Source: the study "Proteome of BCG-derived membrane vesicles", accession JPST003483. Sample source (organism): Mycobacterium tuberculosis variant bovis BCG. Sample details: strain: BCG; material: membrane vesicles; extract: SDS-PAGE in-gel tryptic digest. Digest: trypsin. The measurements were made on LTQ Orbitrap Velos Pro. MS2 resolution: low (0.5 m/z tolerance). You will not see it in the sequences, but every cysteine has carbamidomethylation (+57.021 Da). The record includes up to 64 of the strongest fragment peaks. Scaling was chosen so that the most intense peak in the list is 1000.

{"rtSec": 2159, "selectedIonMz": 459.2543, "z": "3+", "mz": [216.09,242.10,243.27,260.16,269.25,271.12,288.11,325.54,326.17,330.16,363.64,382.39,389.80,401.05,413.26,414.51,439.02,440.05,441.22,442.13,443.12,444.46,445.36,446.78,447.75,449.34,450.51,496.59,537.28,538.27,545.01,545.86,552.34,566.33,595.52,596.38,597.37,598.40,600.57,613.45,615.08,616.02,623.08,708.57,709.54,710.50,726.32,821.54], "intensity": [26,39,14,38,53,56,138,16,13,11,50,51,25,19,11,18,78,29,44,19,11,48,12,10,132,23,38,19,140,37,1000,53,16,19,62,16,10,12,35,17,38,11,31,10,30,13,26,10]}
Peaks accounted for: 537.28 (y4) | 269.25 (y4 2+) | 382.39 (y6 2+) | 545.01 (y9 2+) | 595.52 (y10 2+) | 288.11 (b2) | 726.32 (b6) | 260.16 (a2) | 538.27 (y4 iso1)
Leading candidate: WTPIDLLPQHR, confident
Theoretical neutral mass: 1374.7408 Da; Species: Mycobacterium tuberculosis; Neutral mass: 1374.741 Da